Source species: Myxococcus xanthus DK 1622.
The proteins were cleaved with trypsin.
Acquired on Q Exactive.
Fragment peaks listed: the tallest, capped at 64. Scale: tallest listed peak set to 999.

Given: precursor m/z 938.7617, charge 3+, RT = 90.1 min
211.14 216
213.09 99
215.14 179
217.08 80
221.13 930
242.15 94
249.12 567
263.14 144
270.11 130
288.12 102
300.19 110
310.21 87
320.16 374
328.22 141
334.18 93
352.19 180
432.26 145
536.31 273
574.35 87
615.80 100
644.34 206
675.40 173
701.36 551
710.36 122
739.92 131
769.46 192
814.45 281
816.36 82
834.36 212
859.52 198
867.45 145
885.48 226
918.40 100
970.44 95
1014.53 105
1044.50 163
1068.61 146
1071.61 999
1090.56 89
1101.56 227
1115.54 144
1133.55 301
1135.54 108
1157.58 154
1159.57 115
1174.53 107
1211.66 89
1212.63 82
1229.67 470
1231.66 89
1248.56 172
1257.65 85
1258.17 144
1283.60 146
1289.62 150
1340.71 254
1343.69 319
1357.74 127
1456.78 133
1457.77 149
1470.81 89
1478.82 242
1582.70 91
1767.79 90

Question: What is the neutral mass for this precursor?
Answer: The neutral mass is 2813.263 Da, from (m/z − 1.00728) × 3.

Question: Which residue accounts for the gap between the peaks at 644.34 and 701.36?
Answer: The gap comes to 57.02. The residue that fits is glycine (G), residue mass 57.02.

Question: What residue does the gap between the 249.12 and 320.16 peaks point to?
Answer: Spacing 71.04 -> alanine (A), residue mass 71.04.

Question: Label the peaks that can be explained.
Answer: 432.26 [y3 +WVK], 644.34 [y5 +PD], 701.36 [y6 +G], 814.45 [y7 +L], 885.48 [y8 +A], 1014.53 [y9 +E], 1101.56 [y10 +S], 1289.62 [y12 +GM], 1767.79 [y16], 1174.53 [y22^2], 249.12 [b2 +TF], 320.16 [b3 +A], 1582.70 [b15], 221.13 [a2], 242.15 [internal ALG], 270.11 [internal GPD], 288.12 [internal SEA]

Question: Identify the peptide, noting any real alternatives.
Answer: TFAFADGLSHGEYEGMSEALGPDWVK (near certain, 99%)
Likely also present: SVIPMHYGTFPLLQGTPDALTGELKK (3+, m/z 938.50): 300.19 [b3], 675.40 [y6], 859.52 [y8], 1071.61 [y10], 1133.55 [b10], 1229.67 [y12], 1343.69 [b12], 1456.78 [b13]